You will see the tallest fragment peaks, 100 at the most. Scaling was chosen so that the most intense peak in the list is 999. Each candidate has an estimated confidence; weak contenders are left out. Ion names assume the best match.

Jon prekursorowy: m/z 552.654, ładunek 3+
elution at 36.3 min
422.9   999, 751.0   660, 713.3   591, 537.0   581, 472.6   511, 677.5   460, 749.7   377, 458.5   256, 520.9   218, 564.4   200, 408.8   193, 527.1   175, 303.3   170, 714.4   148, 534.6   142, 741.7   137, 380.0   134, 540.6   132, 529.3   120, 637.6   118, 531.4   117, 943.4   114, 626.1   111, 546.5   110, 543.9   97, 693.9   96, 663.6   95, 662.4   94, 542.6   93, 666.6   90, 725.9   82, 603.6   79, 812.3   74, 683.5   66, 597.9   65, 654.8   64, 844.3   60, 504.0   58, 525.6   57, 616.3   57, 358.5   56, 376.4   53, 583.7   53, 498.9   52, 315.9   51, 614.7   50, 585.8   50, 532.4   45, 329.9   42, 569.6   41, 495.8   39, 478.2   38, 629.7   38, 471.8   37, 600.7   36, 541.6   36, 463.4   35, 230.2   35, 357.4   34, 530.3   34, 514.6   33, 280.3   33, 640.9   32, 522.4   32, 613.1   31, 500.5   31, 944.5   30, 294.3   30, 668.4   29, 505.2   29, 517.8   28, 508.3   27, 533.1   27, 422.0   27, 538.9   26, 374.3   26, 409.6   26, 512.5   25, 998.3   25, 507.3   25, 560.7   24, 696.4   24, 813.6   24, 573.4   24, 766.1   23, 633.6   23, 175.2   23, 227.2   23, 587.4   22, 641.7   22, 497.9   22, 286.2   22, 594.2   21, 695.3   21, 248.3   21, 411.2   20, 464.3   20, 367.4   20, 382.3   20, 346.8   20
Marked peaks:
175.2 → y_1 +R
303.3 → y_3 +AG
529.3 → y_5 +PE
616.3 → y_6 +S
587.4 → b_1 +(tmt)-K(tmt)
422.9 → b_4++ +AGE
943.4 → b_5 +V
472.6 → b_5++
520.9 → b_6++ +P
564.4 → b_7++ +S
677.5 → b_9++ +PE
741.7 → b_11++ +AG
713.3 → y_7 or b_10++
530.3 → y_5 isotope
944.5 → b_5 isotope
Assignment: (tmt)-K(tmt)AGEVPSPEAGR (prob. 99%)
Modified residues: a TMT 6/10/11-plex tag on the N-terminus and a TMT 6/10/11-plex tag on K1
Elemental formula: C66[13C]8H124N18[15N]2O22
Intensity explained: 37%
Source protein: Mitochondrial fission process protein 1 (MTFP1, Q9UDX5)
Location: 62-73

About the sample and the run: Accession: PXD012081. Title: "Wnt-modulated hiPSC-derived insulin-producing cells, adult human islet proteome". The analysed material came from Homo sapiens. Recorded for this sample: run type: fraction series; material: hiPSC-derived pancreatic endocrine cells and adult pancreatic islets (mixed in TMT pool); extract: basic pH reversed-phase peptide fraction. Protease used: trypsin. The fragmentation method was CID, and the measurements were made on Orbitrap Fusion. The fragment scans are low resolution (about ±0.5 m/z).